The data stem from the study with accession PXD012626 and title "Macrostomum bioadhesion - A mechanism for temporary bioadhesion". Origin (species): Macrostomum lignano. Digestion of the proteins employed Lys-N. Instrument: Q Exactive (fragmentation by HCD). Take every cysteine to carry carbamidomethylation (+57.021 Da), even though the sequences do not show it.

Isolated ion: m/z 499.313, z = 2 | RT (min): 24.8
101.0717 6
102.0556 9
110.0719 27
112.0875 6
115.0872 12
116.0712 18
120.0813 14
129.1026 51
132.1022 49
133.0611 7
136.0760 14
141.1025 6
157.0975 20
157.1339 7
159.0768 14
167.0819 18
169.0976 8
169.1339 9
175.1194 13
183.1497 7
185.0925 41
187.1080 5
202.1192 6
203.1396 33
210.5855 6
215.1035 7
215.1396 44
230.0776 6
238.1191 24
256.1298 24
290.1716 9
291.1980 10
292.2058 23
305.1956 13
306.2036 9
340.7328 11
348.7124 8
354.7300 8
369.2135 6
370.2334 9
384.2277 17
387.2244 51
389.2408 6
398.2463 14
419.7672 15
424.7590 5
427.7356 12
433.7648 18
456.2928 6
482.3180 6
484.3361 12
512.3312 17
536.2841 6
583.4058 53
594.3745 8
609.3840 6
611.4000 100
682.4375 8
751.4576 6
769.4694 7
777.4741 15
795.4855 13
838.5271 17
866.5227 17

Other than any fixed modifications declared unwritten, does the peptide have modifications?
The answer is no.

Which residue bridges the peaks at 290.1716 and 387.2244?
The spacing of 97.0528 matches proline (P), whose residue mass is 97.0528.

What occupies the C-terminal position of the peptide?
Leucine or isoleucine [L/I].

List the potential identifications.
* KRQVVPSAL (confidence 0.99)

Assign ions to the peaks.
b5 at 611.4000; a5 at 583.4058; y4 at 387.2244; y1 at 132.1022; y2 at 203.1396; int(PSA-H2O) at 238.1191; int(PSA) at 256.1298; b8++ at 433.7648; b4 at 512.3312; a8 at 838.5271; b8 at 866.5227; b7-H2O at 777.4741; b7++ at 398.2463; b7 at 795.4855; a4 at 484.3361; b5++ at 306.2036; y3 at 290.1716; b5-NH3 at 594.3745; b6++ at 354.7300; y4-H2O at 369.2135; immonium Q at 101.0717; immonium R-NH3 at 112.0875; b7-H2O++ at 389.2408; b8-H2O++ at 424.7590

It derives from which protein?
Large ribosomal subunit protein uL13 (A0A1I8IJI0), residues 292 to 300; it is shared, with other genes numbering 5.

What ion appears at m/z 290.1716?
Peak m/z 290.1716 -> y3: the last 3 residues (SAL), charge 1+.